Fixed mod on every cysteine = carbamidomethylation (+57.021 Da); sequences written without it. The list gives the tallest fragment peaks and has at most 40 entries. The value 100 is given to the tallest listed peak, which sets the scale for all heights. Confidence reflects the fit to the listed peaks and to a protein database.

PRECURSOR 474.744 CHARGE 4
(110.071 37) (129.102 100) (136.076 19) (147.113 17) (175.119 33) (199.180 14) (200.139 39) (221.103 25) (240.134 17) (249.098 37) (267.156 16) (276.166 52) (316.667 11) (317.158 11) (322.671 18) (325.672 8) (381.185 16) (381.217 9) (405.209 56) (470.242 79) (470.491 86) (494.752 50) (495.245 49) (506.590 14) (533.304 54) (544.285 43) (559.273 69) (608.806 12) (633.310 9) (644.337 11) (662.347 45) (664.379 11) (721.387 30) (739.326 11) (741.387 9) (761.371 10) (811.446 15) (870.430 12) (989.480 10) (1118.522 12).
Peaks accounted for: y1 at 175.119, y2 at 276.166, y3 at 405.209, y4 at 533.304, y4++ at 267.156, y5 at 662.347, y12+++ at 506.590, y13+++ at 544.285, b5++ at 325.672, y5-H2O at 644.337, y5-H2O++ at 322.671, b2-NH3 at 249.098, b5-NH3 at 633.310, b5-H2O++ at 316.667, b5-NH3++ at 317.158, b6-NH3 at 761.371, b6-NH3++ at 381.185, b8-NH3 at 989.480, b8-H2O++ at 494.752, b8-NH3++ at 495.245, b9-NH3 at 1118.522, b9-H2O++ at 559.273, b10-H2O++ at 608.806, precursor-H2O++++ at 470.242, precursor-NH3++++ at 470.491, immonium H at 110.071
Interpretation: QHLRDQLDEVEKETR 0.99
Theoretical neutral mass: 1894.9497 Da; Share of listed intensity explained: 72%; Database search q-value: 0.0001; Residues whose order the peaks leave open: Q1-H2, R4-D5, Q6-V10

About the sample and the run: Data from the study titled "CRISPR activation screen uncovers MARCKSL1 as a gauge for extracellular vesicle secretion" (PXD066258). The sample comes from Homo sapiens. The peptides result from digestion with trypsin. Fragmented by HCD.